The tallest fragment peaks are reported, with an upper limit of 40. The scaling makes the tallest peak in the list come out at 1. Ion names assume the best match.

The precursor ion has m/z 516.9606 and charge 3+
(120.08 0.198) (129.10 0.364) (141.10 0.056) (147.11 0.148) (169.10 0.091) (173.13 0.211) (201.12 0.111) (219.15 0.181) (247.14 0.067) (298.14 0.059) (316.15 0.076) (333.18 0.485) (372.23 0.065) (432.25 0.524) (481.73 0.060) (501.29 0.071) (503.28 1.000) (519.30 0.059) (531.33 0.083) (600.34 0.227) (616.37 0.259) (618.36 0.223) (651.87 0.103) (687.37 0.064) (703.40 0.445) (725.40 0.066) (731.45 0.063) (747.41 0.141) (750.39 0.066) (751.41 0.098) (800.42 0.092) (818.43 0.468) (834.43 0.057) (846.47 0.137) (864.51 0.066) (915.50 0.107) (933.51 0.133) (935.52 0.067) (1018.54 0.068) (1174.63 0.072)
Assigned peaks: 147.11 y1, 333.18 y3, 432.25 y4, 503.28 y5, 616.37 y6, 703.40 y7, 818.43 y8, 1018.54 y10, 1174.63 y12, 651.87 y13²⁺, 725.40 y14²⁺, 247.14 b2, 531.33 b5, 618.36 b6, 731.45 b7, 846.47 b8, 933.51 b9, 129.10 y1-H2O, 316.15 y3-NH3, 800.42 y8-H2O, 915.50 b9-H2O, 600.34 b12-NH3²⁺, 219.15 a2, 173.13 int(SL-CO), 201.12 int(SL), 120.08 imm(F)
Proposed sequence: VFKGVSLDSLAVGEK
Estimated confidence: confident, 99%
Calculated monoisotopic mass: 1547.8559 Da
Precursor error: +2.6 ppm
Intensity explained: 85%
Neutral mass: 1547.860 Da

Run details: The sample was obtained from Akkermansia muciniphila ATCC BAA-835. Sample details: strain: MucT (ATCC BAA-835); material: cells; medium: basal medium; treatment: vehicle control; time: 21 h. The digest was prepared with trypsin. Setup: Orbitrap Exploris 480, HCD.